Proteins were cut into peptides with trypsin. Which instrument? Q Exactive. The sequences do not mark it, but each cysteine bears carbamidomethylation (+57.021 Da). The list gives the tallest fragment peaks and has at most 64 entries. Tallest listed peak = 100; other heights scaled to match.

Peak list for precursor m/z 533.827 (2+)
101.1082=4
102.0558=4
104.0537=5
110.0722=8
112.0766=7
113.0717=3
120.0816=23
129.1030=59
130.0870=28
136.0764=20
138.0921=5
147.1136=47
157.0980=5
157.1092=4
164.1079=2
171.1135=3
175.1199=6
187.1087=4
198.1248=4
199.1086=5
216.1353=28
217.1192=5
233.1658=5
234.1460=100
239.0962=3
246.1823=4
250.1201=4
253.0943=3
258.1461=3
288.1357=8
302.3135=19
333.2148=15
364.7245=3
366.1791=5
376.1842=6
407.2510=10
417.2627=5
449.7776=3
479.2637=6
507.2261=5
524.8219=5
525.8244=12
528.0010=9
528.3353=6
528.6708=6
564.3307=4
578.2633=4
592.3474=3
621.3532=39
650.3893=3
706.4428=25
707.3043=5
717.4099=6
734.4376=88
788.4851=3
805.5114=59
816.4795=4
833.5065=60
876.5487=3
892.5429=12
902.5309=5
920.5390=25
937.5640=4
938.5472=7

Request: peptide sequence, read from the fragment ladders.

The neutral mass of the precursor (m/z 533.827, 2+) is 1065.639 Da.

y ladder as read from the C-terminus, with water plus a proton (19.018) as the base:
y1 147.1136: +128.0958 = K
y2 234.1460: +87.0324 = S
y3 333.2148: +99.0688 = V
y? 650.3893: +317.1745 = an unassigned stretch
End of the y ladder to MH+: 416.26 = an unassigned stretch

b ladder (N-terminus first), start = proton (1.007):
b? 417.2627: +416.2554 = an unassigned stretch
b? 564.3307: +147.0680 = F
b? 621.3532: +57.0225 = G
b? 734.4376: +113.0844 = L/I
b? 833.5065: +99.0689 = V
b? 920.5390: +87.0325 = S
What remains between the final b ion and the whole peptide (MH+, less water)? 128.10 = K

What the steps support is [416.2554]FGLVSK; they leave the rest open. Any L could be I.

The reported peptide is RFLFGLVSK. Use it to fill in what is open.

416.2554 Da is RFL, whose residues add up to 416.254.
The whole peptide comes to 1065.634 Da, against 1065.639 measured.

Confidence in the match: 99%
Fragment assignments: y1 (147.1136); y2 (234.1460); y3 (333.2148); y6 (650.3893); b3 (417.2627); b4 (564.3307); b5 (621.3532); b6 (734.4376); b7 (833.5065); b8 (920.5390); y1-H2O (129.1030); y1-NH3 (130.0870); y2-H2O (216.1353); y2-NH3 (217.1192); b6-NH3 (717.4099); b7-NH3 (816.4795); b8-H2O (902.5309); a6 (706.4428); a7 (805.5114); a8 (892.5429); precursor-H2O++ (524.8219); internal GL (171.1135); internal VS (187.1087); Imm-K (101.1082); Imm-F (120.0816)